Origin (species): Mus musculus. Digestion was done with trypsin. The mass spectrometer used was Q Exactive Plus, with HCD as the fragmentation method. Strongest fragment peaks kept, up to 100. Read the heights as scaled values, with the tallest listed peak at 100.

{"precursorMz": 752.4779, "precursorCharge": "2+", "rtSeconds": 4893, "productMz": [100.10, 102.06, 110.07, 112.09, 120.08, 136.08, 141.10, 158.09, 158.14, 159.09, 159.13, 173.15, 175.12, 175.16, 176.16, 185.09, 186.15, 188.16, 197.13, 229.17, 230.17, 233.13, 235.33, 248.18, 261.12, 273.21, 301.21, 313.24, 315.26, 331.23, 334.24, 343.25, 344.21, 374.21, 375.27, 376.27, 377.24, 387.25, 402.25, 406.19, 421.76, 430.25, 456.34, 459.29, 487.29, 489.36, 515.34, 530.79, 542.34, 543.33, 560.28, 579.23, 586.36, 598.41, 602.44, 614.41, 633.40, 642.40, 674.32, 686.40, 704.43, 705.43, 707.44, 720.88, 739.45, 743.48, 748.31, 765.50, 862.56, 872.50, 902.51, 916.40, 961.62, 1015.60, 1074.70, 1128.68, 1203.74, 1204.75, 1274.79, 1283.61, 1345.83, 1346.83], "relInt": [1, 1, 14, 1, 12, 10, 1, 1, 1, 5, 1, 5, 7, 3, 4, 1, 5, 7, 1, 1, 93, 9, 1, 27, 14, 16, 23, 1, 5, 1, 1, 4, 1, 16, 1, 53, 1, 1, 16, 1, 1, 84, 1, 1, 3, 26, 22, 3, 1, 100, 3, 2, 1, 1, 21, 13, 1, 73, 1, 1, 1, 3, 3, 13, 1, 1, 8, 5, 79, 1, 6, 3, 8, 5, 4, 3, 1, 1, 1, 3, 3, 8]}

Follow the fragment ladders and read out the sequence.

The neutral mass calculated from the precursor m/z 752.4779 and charge 2+ is 1502.941 Da.

In the y series, reading runs from the C-terminus and begins at water plus a proton (19.018):
y1 376.27: +357.25 = K(+229.16)
y2 489.36: +113.09 = L/I
y3 602.44: +113.08 = L/I
y4 765.50: +163.06 = Y
y5 862.56: +97.06 = P
y6 961.62: +99.06 = V
y7 1074.70: +113.08 = L/I
y8 1203.74: +129.04 = E
Remainder from the last y ion to MH+: 300.21 = A with the terminal +229.16

b series read N-terminus first; origin at a proton (1.007):
b1 301.21: +300.20 = A with the terminal +229.16
b2 430.25: +129.04 = E
b3 543.33: +113.08 = L/I
b4 642.40: +99.07 = V
b5 739.45: +97.05 = P
b6 902.51: +163.06 = Y
b7 1015.60: +113.09 = L/I
b8 1128.68: +113.08 = L/I
Last b -> MH+ - H2O (whole peptide): 357.26 = K(+229.16)

Match = [+229.1629]-AELVPYLLK[+229.1629], mass (calc.) = 1502.948 Da. The steps do not tell L from I, so the letters chosen there are not shown by the ladders.

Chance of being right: 0.99
Matched peaks: 102.06 is imm E | 136.08 is imm Y | 197.13 is int. VP | 230.17 is cleaved tag | 233.13 is int. PY-CO | 261.12 is int. PY | 273.21 is a1 | 301.21 is b1 | 374.21 is int. PYL | 376.27 is y1 | 402.25 is a2 | 430.25 is b2 | 487.29 is int. PYLL | 489.36 is y2 | 515.34 is a3 | 543.33 is b3 | 602.44 is y3 | 614.41 is a4 | 642.40 is b4 | 739.45 is b5 | 743.48 is precursor-H2O^2 | 765.50 is y4 | 862.56 is y5 | 902.51 is b6 | 961.62 is y6 | 1015.60 is b7 | 1074.70 is y7 | 1128.68 is b8 | 1203.74 is y8 | 1204.75 is y8 iso1